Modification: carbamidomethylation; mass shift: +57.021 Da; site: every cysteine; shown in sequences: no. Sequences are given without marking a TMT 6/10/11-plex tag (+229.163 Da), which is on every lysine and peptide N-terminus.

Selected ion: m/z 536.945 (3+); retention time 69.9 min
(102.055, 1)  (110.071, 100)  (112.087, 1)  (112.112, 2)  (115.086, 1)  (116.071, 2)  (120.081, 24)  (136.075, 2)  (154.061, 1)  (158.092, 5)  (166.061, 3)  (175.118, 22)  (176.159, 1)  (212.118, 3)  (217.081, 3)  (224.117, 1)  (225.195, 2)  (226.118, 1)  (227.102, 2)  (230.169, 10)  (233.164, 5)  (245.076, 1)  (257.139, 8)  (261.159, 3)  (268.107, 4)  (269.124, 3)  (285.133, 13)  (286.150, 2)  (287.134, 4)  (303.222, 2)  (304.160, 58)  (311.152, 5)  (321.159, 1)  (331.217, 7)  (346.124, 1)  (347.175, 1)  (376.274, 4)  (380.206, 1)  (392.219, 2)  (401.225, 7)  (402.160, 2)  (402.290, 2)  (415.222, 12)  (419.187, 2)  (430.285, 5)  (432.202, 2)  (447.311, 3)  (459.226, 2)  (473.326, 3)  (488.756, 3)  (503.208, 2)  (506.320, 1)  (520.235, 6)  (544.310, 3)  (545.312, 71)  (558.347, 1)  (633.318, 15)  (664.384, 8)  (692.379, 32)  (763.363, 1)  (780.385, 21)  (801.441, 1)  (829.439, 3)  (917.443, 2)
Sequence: TVDFHFLTDER
ID confidence: 0.99
Modified residues: only the fixed ones
Elemental formula: C70[13C]4H110N17[15N]O22
Bonds covered: 10 of 10
Protein: Targeting protein for Xklp2 (Tpx2, A2APB8)
Taxon: Mus musculus
Observed mass: 1607.813 Da
Order not shown by the fragments: none
Assignments: 102.06 -> imm. E, 110.07 -> imm. H, 112.09 -> imm. R-NH3, 120.08 -> imm. F, 158.09 -> y1-NH3, 175.12 -> y1, 217.08 -> int TD, 230.17 -> whole tag, 233.16 -> int FL-CO, 245.08 -> int DE, 257.14 -> int FH-CO, 261.16 -> int FL, 285.13 -> int FH, 286.15 -> y2-H2O, 287.13 -> y2-NH3, 303.22 -> a1, 304.16 -> y2, 331.22 -> b1, 346.12 -> int TDE, 402.16 -> y3-NH3, 402.29 -> a2, 415.22 -> b5++, 419.19 -> y3, 430.29 -> b2, 432.20 -> int FHF, 459.23 -> y7++, 488.76 -> b6++, 503.21 -> y4-NH3, 520.24 -> y4, 545.31 -> b3, 633.32 -> y5, 664.38 -> a4, 692.38 -> b4, 763.36 -> y6-NH3, 780.39 -> y6, 801.44 -> a5, 829.44 -> b5, 917.44 -> y7

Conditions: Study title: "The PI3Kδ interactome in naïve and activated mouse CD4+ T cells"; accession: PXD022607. The origin of the sample is Mus musculus. Experimental condition: material: CD4+ T cell blasts; extract: streptavidin affinity purification; mixed: p110δ-AviTag vs control pull-down, unstimulated vs TCR-stimulated. Digestion: trypsin. Setup: Q Exactive Plus, HCD.